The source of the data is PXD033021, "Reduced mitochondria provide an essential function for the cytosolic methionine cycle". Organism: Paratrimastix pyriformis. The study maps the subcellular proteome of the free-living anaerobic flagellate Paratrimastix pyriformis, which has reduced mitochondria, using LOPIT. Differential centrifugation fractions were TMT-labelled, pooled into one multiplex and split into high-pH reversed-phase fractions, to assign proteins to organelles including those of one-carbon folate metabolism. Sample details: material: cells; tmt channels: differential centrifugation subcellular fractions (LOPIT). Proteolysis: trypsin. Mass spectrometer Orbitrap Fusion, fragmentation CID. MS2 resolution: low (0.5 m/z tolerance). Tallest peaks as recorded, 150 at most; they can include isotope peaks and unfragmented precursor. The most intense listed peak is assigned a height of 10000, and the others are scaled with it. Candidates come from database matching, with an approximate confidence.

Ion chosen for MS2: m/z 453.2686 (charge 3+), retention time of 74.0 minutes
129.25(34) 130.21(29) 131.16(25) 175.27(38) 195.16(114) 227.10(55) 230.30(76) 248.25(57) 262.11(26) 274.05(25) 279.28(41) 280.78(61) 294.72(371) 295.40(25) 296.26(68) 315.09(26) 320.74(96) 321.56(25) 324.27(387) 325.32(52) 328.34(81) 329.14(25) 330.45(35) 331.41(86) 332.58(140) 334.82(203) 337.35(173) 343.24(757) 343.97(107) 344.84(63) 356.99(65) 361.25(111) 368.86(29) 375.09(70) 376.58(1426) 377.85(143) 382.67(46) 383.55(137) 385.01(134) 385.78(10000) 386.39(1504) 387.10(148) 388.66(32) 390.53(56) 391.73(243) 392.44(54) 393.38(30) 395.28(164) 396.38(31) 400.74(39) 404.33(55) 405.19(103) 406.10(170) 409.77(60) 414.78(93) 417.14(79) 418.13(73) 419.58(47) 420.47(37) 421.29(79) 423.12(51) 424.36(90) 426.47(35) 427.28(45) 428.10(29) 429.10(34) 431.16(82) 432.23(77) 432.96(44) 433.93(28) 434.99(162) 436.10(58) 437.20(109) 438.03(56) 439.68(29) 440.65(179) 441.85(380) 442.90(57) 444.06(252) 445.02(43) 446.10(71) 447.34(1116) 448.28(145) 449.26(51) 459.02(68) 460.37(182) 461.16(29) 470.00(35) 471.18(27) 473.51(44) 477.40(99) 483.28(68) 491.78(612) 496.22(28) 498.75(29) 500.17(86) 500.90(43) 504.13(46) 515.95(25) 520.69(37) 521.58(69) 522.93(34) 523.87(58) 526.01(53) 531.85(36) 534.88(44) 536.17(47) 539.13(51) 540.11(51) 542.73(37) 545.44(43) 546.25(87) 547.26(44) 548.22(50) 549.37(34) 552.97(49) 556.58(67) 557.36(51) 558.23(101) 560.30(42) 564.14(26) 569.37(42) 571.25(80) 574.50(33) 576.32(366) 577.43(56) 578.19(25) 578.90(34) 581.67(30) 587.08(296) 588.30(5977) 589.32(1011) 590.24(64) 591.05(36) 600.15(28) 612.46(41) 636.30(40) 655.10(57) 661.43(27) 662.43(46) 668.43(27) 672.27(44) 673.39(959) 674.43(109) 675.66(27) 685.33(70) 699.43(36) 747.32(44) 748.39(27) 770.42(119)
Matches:
1. [TMT6plex]-MVQPPEAK[TMT6plex] (0.99)
Molecular formula: C55[13C]8H106N12[15N]2O16S | Theoretical neutral mass: 1356.7841 Da | Error: -0.1 ppm | Protein: NAD(P) transhydrogenase, mitochondrial (PAPYR_8461, B0F474) | Protein's organism: Paratrimastix pyriformis
Fragment ions: b3²⁺ = 294.72; b4²⁺ = 343.24; y5²⁺ = 385.78; b5²⁺ = 391.73; y2 = 447.34; y2 isotope = 448.28; b7²⁺ = 491.78; y3 = 576.32; y3 isotope = 577.43; b3 = 588.30; b3 isotope = 589.32; y4 = 673.39; y4 isotope = 674.43